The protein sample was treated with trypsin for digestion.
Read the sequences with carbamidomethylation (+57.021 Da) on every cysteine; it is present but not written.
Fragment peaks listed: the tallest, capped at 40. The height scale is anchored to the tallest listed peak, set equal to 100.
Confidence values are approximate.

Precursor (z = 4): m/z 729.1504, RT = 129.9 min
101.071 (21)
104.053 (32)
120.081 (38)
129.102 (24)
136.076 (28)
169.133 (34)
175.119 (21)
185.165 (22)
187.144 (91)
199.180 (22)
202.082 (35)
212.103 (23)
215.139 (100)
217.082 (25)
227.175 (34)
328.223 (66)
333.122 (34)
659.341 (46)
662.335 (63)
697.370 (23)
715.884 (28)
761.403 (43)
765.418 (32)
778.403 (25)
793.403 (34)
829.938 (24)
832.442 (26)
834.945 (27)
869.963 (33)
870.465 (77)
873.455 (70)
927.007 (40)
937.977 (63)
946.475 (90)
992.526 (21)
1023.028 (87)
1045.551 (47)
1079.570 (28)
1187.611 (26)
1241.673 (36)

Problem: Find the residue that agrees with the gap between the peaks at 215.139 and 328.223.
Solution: The distance between the peaks is 113.084, which fits the residue mass of leucine or isoleucine (L/I), 113.084.

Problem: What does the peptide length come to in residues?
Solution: Peptide length = 27 residues.

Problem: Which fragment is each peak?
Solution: y1 +R (175.12), y7 (793.40), y12^2 (659.34), y13^2 +L (715.88), y14^2 +V (765.42), y15^2 +E (829.94), y16^2 +S (873.46), y17^2 +E (937.98), y19^2 +GL (1023.03), y20^2 +L (1079.57), y22^2 +SE (1187.61), b2 +TL (215.14), b3 +L (328.22), a2 (187.14), internal-LL-CO (199.18), internal-SE (217.08), internal-LL (227.18), imm(Q) (101.07)

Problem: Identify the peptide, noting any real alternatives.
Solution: TLLLVSELGLESEVLPVRGDHPAAQNR
Confidence: very high, 99%
Probable second peptide in the scan: ASAFALQEQPVVNAVIDDATK/3 at m/z 729.71, with y6 (662.34), y7 (761.40), y8 (832.44), y10 (1045.55), y12 (1241.67)